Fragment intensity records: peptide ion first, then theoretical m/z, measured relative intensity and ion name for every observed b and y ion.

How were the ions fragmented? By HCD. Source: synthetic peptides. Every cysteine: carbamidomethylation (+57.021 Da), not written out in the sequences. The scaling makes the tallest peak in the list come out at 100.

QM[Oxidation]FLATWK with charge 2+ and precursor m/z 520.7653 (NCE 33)
[
147.1128 | 77 = y1
276.1013 | 11 = b2
333.1921 | 73 = y2
383.2183 | 2 = y6²⁺
423.1697 | 3 = b3
434.2398 | 51 = y3
505.2769 | 100 = y4
536.2537 | 2 = b4
607.2908 | 1 = b5
618.3610 | 47 = y5
708.3385 | 1 = b6
765.4294 | 93 = y6
912.4648 | 5 = y7
]

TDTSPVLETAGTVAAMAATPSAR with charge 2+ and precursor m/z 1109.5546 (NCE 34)
[
175.1190 | 100 = y1
217.0819 | 24 = b2
430.2408 | 63 = y4
531.2885 | 29 = y5
673.3628 | 25 = y7
804.4033 | 25 = y8
875.4404 | 24 = y9
946.4775 | 47 = y10
1045.5459 | 27 = y11
1146.5936 | 18 = y12
1203.6150 | 82 = y13
1274.6521 | 63 = y14
1375.6998 | 53 = y15
1504.7424 | 49 = y16
1617.8265 | 34 = y17
1813.9476 | 17 = y19
]

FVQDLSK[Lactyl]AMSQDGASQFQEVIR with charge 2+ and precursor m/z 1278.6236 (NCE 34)
[
175.1190 | 55 = y1
247.1441 | 20 = b2
288.2030 | 22 = y2
375.2027 | 18 = b3
387.2714 | 21 = y3
490.2296 | 38 = b4
516.3140 | 11 = y4
603.3137 | 18 = b5
644.3726 | 20 = y5
690.3457 | 10 = b6
791.4410 | 36 = y6
919.4996 | 16 = y7
961.4989 | 10 = b8
1006.5316 | 48 = y8
1077.5687 | 9 = y9
1134.5902 | 100 = y10
1249.6172 | 51 = y11
1377.6757 | 29 = y12
1464.7078 | 83 = y13
1595.7483 | 74 = y14
1666.7854 | 74 = y15
1866.9015 | 22 = y16
1953.9335 | 22 = y17
]

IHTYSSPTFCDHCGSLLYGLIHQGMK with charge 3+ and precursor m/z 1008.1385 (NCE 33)
[
147.1128 | 11 = y1
251.1503 | 100 = b2
352.1979 | 23 = b3
463.2333 | 13 = y4
600.2922 | 40 = y5
713.3763 | 15 = y6
857.4318 | 7 = y15²⁺
883.4818 | 12 = y8
1046.5452 | 22 = y9
1167.5450 | 7 = y20²⁺
]

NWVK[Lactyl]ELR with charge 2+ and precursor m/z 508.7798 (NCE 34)
[
175.1190 | 18 = y1
288.2030 | 20 = y2
301.1295 | 15 = b2
309.1845 | 1 = y4²⁺
358.7187 | 2 = y5²⁺
400.1979 | 7 = b3
417.2456 | 12 = y3
451.7584 | 1 = y6²⁺
617.3617 | 65 = y4
716.4301 | 100 = y5
729.3566 | 1 = b5
902.5094 | 5 = y6
]

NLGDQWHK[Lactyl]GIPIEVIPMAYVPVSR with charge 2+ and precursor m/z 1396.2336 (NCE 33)
[
175.1190 | 19 = y1
228.1343 | 12 = b2
262.1510 | 4 = y2
400.1827 | 6 = b4
458.2722 | 50 = y4
528.2413 | 9 = b5
557.3406 | 13 = y5
714.3206 | 8 = b6
720.4039 | 7 = y6
791.4410 | 6 = y7
851.3795 | 36 = b7
922.4815 | 6 = y8
1019.5342 | 75 = y9
1051.4956 | 29 = b8
1108.5171 | 34 = b9
1132.6167 | 12 = y19²⁺
1132.6183 | 12 = y10
1221.6011 | 52 = b10
1231.6868 | 13 = y11
1360.7294 | 15 = y12
1570.8662 | 100 = y14
1659.8489 | 5 = b14
1740.9717 | 24 = y16
1772.9330 | 5 = b15
1941.0878 | 9 = y17
]

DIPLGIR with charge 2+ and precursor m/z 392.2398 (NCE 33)
[
175.1190 | 18 = y1
229.1183 | 4 = b2
229.6579 | 1 = y4²⁺
278.1843 | 31 = y5²⁺
288.2030 | 2 = y2
326.1711 | 1 = b3
345.2245 | 61 = y3
458.3085 | 72 = y4
555.3613 | 100 = y5
]

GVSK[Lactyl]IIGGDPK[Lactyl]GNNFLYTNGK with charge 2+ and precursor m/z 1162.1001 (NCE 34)
[
147.1128 | 29 = y1
157.0972 | 50 = b2
204.1343 | 58 = y2
318.1772 | 100 = y3
419.2249 | 73 = y4
444.2453 | 35 = b4
557.3293 | 31 = b5
582.2882 | 99 = y5
695.3723 | 35 = y6
1424.7168 | 40 = y12
]

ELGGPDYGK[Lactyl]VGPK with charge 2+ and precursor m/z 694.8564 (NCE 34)
[
147.1128 | 20 = y1
243.1339 | 19 = b2
244.1656 | 21 = y2
300.1554 | 4 = b3
301.1870 | 71 = y3
357.1768 | 7 = b4
400.2554 | 42 = y4
468.2453 | 38 = y8²⁺
516.7717 | 84 = y9²⁺
545.2824 | 10 = y10²⁺
600.3715 | 11 = y5
657.3930 | 100 = y6
820.4564 | 87 = y7
935.4833 | 53 = y8
1032.5360 | 64 = y9
1089.5575 | 30 = y10
1146.5790 | 81 = y11
]

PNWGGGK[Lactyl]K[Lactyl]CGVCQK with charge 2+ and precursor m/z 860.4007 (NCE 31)
[
147.1128 | 79 = y1
212.1030 | 100 = b2
275.1714 | 37 = y2
398.1823 | 31 = b3
569.2466 | 28 = b6
576.2810 | 32 = y8²⁺
769.3628 | 33 = b7
811.8743 | 33 = y13²⁺
969.4789 | 3 = b8
1322.6191 | 66 = y11
1445.6300 | 14 = b12
1622.7413 | 48 = y13
]

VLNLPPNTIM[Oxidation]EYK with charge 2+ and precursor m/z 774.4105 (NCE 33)
[
147.1128 | 7 = y1
213.1598 | 47 = b2
310.1761 | 7 = y2
327.2027 | 94 = b3
440.2867 | 8 = b4
506.2444 | 9 = y8²⁺
554.7708 | 38 = y9²⁺
586.2542 | 8 = y4
699.3382 | 3 = y5
800.3859 | 4 = y6
914.4288 | 4 = y7
1011.4816 | 23 = y8
1108.5343 | 100 = y9
1221.6184 | 4 = y10
1335.6613 | 4 = y11
]

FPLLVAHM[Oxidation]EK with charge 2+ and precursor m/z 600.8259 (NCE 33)
[
147.1128 | 57 = y1
245.1284 | 77 = b2
276.1554 | 9 = y2
316.1471 | 11 = y5²⁺
358.2125 | 51 = b3
423.1908 | 37 = y3
471.2966 | 20 = b4
478.7653 | 9 = y8²⁺
527.2917 | 71 = y9²⁺
560.2497 | 50 = y4
631.2868 | 88 = y5
730.3552 | 85 = y6
843.4393 | 100 = y7
956.5234 | 68 = y8
1053.5762 | 17 = y9
]